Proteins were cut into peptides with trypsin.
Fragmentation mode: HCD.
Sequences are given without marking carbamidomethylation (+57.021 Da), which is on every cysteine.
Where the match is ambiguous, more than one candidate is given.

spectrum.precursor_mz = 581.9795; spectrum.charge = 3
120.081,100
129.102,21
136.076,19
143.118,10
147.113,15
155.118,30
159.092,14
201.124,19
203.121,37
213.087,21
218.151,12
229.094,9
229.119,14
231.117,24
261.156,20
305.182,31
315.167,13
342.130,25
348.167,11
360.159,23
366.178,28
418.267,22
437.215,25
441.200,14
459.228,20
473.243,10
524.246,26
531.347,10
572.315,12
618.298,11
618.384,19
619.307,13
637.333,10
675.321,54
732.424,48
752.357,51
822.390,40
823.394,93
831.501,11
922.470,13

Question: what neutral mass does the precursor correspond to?
Computed: 1742.917 Da. Method: (m/z − 1.00728) × 3.

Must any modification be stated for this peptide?
Nope.

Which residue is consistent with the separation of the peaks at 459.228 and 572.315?
Delta = 113.087; match: leucine or isoleucine (L/I) (residue mass 113.084).

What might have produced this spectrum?
VMLDLPDEVNSLLSAK
Confidence: 99%
Runners-up: none found

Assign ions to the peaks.
y7 = 732.424, a2 = 203.121, y3 = 305.182, int(PDE) = 342.130, b2 = 231.117, int(MLD) = 360.159, y4 = 418.267, y1-18 = 129.102, b4 = 459.228, y2-17 = 201.124, y6 = 618.384, y1 = 147.113, int(DLPD) = 441.200, int(NSL) = 315.167, y2 = 218.151, b5 = 572.315, y8 = 831.501, int(MLDL) = 473.243, y5 = 531.347
Further peaks fit a co-eluting peptide: DLHASLDAVFGGNWNK [z=3] - b2 = 229.119, y2 = 261.156, b3 = 366.178, b4 = 437.215, b5 = 524.246, y5 = 618.298, b6 = 637.333, y6 = 675.321, b7 = 752.357, y7 = 822.390, b8 = 823.394, b9 = 922.470